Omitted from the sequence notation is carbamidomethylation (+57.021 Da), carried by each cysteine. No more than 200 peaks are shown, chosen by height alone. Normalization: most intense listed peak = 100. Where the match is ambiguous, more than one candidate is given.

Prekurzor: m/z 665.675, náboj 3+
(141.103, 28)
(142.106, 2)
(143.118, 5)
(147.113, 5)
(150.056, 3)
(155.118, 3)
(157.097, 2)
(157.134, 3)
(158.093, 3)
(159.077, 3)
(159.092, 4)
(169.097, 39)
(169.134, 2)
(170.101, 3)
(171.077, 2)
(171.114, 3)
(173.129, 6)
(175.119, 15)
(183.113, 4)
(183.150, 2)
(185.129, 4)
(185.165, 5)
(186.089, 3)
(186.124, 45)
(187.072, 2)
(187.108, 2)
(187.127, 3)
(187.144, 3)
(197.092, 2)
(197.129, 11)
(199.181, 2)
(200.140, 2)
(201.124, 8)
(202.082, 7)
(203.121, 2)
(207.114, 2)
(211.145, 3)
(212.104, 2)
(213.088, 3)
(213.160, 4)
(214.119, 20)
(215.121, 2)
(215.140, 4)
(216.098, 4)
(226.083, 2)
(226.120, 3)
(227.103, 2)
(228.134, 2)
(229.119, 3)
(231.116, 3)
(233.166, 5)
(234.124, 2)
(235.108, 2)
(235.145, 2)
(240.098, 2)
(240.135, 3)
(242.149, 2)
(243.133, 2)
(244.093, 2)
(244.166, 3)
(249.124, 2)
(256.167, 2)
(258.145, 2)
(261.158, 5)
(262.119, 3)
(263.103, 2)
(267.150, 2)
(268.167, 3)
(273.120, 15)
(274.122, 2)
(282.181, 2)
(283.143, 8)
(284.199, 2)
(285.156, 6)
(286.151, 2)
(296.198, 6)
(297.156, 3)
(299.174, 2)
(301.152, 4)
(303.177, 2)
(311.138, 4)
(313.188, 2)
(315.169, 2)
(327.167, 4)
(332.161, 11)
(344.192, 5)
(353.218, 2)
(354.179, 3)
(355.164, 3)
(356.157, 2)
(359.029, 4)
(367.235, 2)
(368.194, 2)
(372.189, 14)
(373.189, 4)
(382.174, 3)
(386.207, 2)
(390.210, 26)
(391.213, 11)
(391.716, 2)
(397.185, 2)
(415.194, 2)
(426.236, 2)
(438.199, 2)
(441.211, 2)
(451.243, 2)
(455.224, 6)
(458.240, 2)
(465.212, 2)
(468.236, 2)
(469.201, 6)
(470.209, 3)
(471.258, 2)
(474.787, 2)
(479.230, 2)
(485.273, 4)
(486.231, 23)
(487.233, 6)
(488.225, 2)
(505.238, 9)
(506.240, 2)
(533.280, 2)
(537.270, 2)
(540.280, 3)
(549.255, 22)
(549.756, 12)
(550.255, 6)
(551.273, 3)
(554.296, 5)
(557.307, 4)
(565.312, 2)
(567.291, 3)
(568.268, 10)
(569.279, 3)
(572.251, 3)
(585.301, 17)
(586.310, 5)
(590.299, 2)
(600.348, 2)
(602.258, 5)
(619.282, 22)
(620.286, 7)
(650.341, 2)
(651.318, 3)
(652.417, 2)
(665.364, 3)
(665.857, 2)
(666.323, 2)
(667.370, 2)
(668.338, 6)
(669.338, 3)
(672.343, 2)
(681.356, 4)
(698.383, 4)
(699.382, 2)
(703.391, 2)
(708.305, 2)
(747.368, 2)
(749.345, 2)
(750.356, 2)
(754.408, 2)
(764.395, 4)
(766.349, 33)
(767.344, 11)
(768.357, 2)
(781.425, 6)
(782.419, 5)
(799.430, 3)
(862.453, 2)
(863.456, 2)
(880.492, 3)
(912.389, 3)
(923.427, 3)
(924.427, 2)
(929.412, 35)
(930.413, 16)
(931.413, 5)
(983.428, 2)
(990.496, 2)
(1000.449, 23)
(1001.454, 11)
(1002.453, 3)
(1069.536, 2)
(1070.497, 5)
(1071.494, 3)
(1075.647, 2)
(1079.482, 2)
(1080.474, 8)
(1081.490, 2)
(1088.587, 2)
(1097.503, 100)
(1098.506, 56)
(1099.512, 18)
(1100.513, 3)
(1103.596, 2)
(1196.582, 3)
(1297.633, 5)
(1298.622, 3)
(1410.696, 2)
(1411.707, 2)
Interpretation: NVSNAVITVPAYFNDSQR
Posterior probability: 90%
Other possibilities: NVSANVITVPAYFNDSQR (10%)
The order of two neighbouring residues is in doubt.
Modified residues: none | Molecular formula: C87H135N25O29 | Calculated monoisotopic mass: 1993.9858 Da | Explained intensity: 75% | Bond coverage: 16 of 17 | Observed mass: 1994.003 Da | Order not shown by the fragments: N1-V2
Annotated peaks (best match):
141.103 int. PA-CO
142.106 int. PA-CO+i
143.118 int. AV-CO
158.093 y1-NH3
169.097 int. PA
169.134 int. VP-CO
170.101 int. PA+i
171.114 int. AV
173.129 int. TV-CO
175.119 y1
183.113 int. TV-H2O
185.165 int. VI-CO
186.089 int. NA
186.124 a2
187.108 int. VS
187.127 a2+i
187.144 int. IT-CO
197.092 b2-NH3
197.129 int. VP
201.124 int. TV
202.082 int. SN
207.114 int. AY-CO
213.160 int. VI
214.119 b2
215.121 b2+i
215.140 int. IT
216.098 int. SQ
234.124 int. FN-CO
235.108 int. AY
262.119 int. FN
268.167 int. VPA
273.120 int. SNA
274.122 int. SNA+i
283.143 b3-H2O
284.199 int. AVI
285.156 int. NAV
286.151 y2-NH3
301.152 b3
303.177 y2
311.138 int. YF
332.161 int. PAY
372.189 int. VSNA
373.189 int. VSNA+i
382.174 int. AYF
390.210 y3
391.213 y3+i
397.185 b4-H2O
415.194 b4
465.212 y7(2+)
469.201 b5-NH3
479.230 int. PAYF
486.231 b5
487.233 b5+i
505.238 y4
506.240 y4+i
549.255 y9(2+)
549.756 y9(2+)+i
550.255 y9(2+)+2i
557.307 a6
567.291 b6-H2O
568.268 b6-NH3
585.301 b6
586.310 b6+i
602.258 y5-NH3
619.282 y5
620.286 y5+i
681.356 b7-NH3
698.383 b7
699.382 b7+i
708.305 int. PAYFND
766.349 y6
781.425 b8-H2O
799.430 b8
880.492 b9-H2O
912.389 y7-NH3
929.412 y7
930.413 y7+i
931.413 y7+2i
983.428 y8-NH3
1000.449 y8
1001.454 y8+i
1002.453 y8+2i
1079.482 y9-H2O
1080.474 y9-NH3
1097.503 y9
1098.506 y9+i
1099.512 y9+2i
1100.513 y9+3i
1196.582 y10
1410.696 y12
1411.707 y12+i

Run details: Six edible insect species were profiled by nanoflow LC-MS/MS to build homology-based protein databases and detect allergens. The design compares species rather than treatments. Sample details: material: dried whole insect powder. Digest: trypsin. The mass spectrometer used for acquisition was Q Exactive HF.